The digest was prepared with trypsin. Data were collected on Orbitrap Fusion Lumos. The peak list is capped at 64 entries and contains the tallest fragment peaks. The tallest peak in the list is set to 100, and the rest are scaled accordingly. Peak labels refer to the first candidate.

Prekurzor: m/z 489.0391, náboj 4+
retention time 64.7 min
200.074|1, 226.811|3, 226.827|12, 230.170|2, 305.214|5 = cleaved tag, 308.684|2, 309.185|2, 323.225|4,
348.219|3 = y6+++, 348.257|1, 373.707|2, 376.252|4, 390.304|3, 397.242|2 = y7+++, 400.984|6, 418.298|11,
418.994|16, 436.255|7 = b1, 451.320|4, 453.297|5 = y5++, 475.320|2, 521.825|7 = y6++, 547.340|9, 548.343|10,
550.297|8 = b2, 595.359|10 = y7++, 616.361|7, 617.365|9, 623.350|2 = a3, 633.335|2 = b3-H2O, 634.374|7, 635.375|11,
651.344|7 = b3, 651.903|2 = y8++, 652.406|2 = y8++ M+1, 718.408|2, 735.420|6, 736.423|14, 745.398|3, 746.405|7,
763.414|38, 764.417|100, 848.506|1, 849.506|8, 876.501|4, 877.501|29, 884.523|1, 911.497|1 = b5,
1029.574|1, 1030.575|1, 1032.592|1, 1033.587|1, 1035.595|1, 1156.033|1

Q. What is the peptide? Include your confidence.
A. [+304.2071]-MNTLFHNALK[+304.2071]R (99%)